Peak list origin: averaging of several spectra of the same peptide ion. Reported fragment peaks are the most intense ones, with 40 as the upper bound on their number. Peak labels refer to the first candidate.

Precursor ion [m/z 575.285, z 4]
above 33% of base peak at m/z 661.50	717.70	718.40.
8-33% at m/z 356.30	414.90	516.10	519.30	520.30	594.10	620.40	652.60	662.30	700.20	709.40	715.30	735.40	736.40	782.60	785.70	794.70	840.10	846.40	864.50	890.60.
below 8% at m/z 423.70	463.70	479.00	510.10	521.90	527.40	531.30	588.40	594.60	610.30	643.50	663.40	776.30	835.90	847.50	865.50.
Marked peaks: b12^2 = 661.50, b13^2 = 717.70, y4 = 519.30, b16^3 = 594.10, y6 = 735.40, b14^2 = 782.60, b12-H2O^2 = 652.60, y7 = 864.50, y14^2 = 794.70, y7-H2O = 846.40, b15^2 = 840.10, y5 = 620.40, y4 isotope = 520.30, b6^2 = 356.30, y6 isotope = 736.40, b16^2 = 890.60, b9^2 = 527.40, y7 isotope = 865.50, b5 = 610.30
Ranking:
1. HPDM(+15.99)LTSVRPNGLEDTPQFK: fairly confident, 90%
Mods: oxidation on M4
Elemental formula: C99H156N28O33S
Matched intensity: 67%
Bond coverage: 8 of 19
From protein: Multidrug efflux pump subunit AcrB (acrB, P31224)
Position in protein: 709-728
Protein's organism: Escherichia coli

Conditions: The material is from Escherichia coli. Note that fragmentation was by CID. Fragment masses are of low resolution, good to about 0.5 m/z.